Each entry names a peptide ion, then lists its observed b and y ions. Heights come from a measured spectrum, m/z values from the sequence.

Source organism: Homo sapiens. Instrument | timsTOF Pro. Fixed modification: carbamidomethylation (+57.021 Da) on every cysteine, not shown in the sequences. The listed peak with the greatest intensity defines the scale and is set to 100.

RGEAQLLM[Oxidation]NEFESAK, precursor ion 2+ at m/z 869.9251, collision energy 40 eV
214.130 <38%> (b2)
218.150 <61%> (y2)
305.182 <55%> (y3)
343.172 <30%> (b3)
434.225 <82%> (y4)
542.268 <63%> (b5)
581.293 <70%> (y5)
655.352 <100%> (b6)
768.436 <80%> (b7)
915.472 <68%> (b8)
971.414 <11%> (y8)
1029.515 <71%> (b9)
1158.557 <26%> (b10)
1325.641 <22%> (y11)
1434.668 <12%> (b12)

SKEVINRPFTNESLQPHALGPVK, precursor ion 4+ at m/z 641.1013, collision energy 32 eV
216.134 <5%> (b2)
246.181 <28%> (y2)
336.190 <7%> (b6++)
343.234 <36%> (y3)
345.177 <61%> (b3)
361.221 <39%> (y7++)
400.255 <48%> (y4)
409.748 <62%> (y8++)
414.240 <48%> (b7++)
444.245 <48%> (b4)
473.777 <55%> (y9++)
513.340 <36%> (y5)
557.329 <14%> (b5)
584.377 <59%> (y6)
638.356 <64%> (y12++)
643.846 <33%> (b11++)
695.378 <42%> (y13++)
708.367 <67%> (b12++)
721.436 <21%> (y7)
751.884 <54%> (b13++)
818.488 <100%> (y8)
827.473 <20%> (b7)
872.455 <28%> (b15++)
946.547 <15%> (y9)
989.511 <27%> (b17++)
1003.034 <7%> (y18++)
1059.576 <37%> (y19++)
1059.631 <8%> (y10)
1110.082 <29%> (b20++)
1158.608 <5%> (b21++)

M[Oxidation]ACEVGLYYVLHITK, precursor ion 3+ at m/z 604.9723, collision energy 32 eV
219.080 <38%> (b2)
361.245 <37%> (y3)
379.110 <54%> (b3)
437.263 <56%> (y7++)
498.303 <39%> (y4)
508.153 <7%> (b4)
518.795 <47%> (y8++)
575.337 <28%> (y9++)
607.221 <16%> (b5)
611.388 <55%> (y5)
664.243 <53%> (b6)
710.456 <66%> (y6)
777.327 <29%> (b7)
873.519 <40%> (y7)
940.390 <35%> (b8)
1036.583 <100%> (y8)

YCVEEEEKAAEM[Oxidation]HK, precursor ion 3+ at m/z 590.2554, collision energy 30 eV
284.172 <18%> (y2)
324.101 <26%> (b2)
423.170 <16%> (b3)
431.207 <19%> (y3)
480.234 <13%> (y8++)
544.756 <17%> (y9++)
560.250 <11%> (y4)
609.277 <12%> (y10++)
631.287 <14%> (y5)
669.780 <25%> (b11++)
673.798 <20%> (y11++)
681.255 <13%> (b5)
702.324 <33%> (y6)
723.332 <100%> (y12++)
803.348 <34%> (y13++)
830.419 <8%> (y7)
939.340 <15%> (b7)
959.461 <13%> (y8)
1067.435 <3%> (b8)
1088.504 <13%> (y9)
1138.472 <6%> (b9)
1217.547 <11%> (y10)

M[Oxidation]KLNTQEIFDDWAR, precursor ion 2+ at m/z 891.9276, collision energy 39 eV
276.138 <65%> (b2)
389.222 <100%> (b3)
432.235 <22%> (y3)
503.265 <78%> (b4)
547.262 <49%> (y4)
604.312 <47%> (b5)
662.289 <37%> (y5)
732.371 <56%> (b6)
809.358 <52%> (y6)
861.413 <25%> (b7)
922.442 <32%> (y7)
974.498 <38%> (b8)
1051.484 <21%> (y8)
1121.566 <46%> (b9)
1179.543 <43%> (y9)
1280.591 <60%> (y10)
1394.634 <29%> (y11)
1608.736 <36%> (b13)